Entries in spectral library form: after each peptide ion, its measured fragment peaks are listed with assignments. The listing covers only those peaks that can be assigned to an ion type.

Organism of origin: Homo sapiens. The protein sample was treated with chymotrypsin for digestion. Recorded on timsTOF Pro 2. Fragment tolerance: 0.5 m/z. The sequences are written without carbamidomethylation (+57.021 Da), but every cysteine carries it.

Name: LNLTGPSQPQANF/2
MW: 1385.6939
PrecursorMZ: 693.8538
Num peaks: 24
263.1 44 y2-17
280.2 81 y2
341.2 98 b3
414.3 49 a4
442.3 198 b4
471.3 64 a5
481.3 50 b5-18
499.3 82 b5
559.3 112 y5-17
576.3 999 y5
577.3 241 y5 13C
666.3 45 b7-17
683.4 74 b7
793.4 197 b8-18
794.4 275 b8-17
795.4 71 b8-17 13C
811.4 386 b8
888.4 130 y8
928.4 79 y9-17
945.4 223 y9
1019.5 47 b10-17
1036.5 128 b10
1046.5 71 y10
1107.6 100 b11
Estimated probability: 99%

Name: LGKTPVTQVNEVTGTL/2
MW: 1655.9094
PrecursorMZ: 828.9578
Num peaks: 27
233.2 228 y2
272.2 264 y3-18
299.2 268 b3
373.2 263 y4-18
382.3 240 b4-18
391.2 681 y4
400.3 911 b4
490.3 452 y5
584.3 359 b11(2+)
596.4 999 b6
597.4 306 b6 13C
633.9 301 b12(2+)
684.4 412 b13(2+)
697.4 283 b7
712.9 191 b14(2+)
733.4 461 y7
763.4 721 b15(2+) or y15-18(2+)
820.0 935 p-18(2+)
825.5 261 b8
832.4 634 y8
924.5 457 b9
925.6 233 b9 13C
960.5 349 y9
1061.5 376 y10
1062.5 181 y10 13C
1266.7 296 b12
1267.7 285 b12 13C
Estimated probability: 99%